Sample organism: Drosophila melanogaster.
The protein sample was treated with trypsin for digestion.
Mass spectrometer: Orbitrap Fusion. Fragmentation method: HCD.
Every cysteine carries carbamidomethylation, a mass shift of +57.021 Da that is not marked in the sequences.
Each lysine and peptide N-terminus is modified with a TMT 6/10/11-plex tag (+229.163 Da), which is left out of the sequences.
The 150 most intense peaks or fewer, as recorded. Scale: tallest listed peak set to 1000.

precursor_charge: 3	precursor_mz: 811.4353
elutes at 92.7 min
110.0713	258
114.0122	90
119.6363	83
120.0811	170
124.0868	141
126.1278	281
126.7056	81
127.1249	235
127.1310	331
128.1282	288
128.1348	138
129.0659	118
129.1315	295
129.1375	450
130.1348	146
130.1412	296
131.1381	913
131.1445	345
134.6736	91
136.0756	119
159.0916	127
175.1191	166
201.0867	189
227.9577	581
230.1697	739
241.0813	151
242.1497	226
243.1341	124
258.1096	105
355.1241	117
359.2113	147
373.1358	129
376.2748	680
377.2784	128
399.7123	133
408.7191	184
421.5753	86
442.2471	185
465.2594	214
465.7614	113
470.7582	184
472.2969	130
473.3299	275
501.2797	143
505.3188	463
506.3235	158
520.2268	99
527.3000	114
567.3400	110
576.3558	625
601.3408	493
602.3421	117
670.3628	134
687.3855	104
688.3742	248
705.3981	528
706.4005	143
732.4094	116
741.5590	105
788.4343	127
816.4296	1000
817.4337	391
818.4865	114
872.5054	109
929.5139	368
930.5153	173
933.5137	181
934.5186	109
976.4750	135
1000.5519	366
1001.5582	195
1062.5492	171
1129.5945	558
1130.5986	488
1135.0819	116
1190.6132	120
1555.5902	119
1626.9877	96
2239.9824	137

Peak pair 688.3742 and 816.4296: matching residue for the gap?
The step is 128.0554; glutamine (Q) has residue mass 128.0586 and matches it.

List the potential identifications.
ELESQLAEIQEDLEAEK, probability 0.99

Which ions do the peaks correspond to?
126.1278: reporter, 127.1249: reporter, 127.1310: reporter, 128.1282: reporter, 128.1348: reporter, 129.1315: reporter, 129.1375: reporter, 130.1348: reporter, 130.1412: reporter, 131.1381: reporter, 131.1445: reporter, 201.0867: internal AE, 230.1697: tag ion, 242.1497: internal QL, 243.1341: internal LE, 258.1096: internal QE, 355.1241: internal QED-H2O, 359.2113: b1, 373.1358: internal QED, 376.2748: y1, 377.2784: y1 13C, 472.2969: b2, 505.3188: y2, 506.3235: y2 13C, 576.3558: y3, 601.3408: b3, 602.3421: b3 13C, 670.3628: b4-H2O, 687.3855: y4-H2O, 688.3742: b4, 705.3981: y4, 706.4005: y4 13C, 788.4343: a5, 816.4296: b5, 817.4337: b5 13C, 818.4865: y5, 929.5139: b6, 930.5153: b6 13C, 933.5137: y6, 934.5186: y6 13C, 1000.5519: b7, 1001.5582: b7 13C, 1062.5492: y7, 1129.5945: b8, 1130.5986: b8 13C, 1190.6132: y8

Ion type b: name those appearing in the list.
b1, b2, b3, b4, b5, b6, b7 and b8.

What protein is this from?
Myosin heavy chain, non-muscle (zip, Q99323), residues 1199 to 1215 (shared; other genes: 1).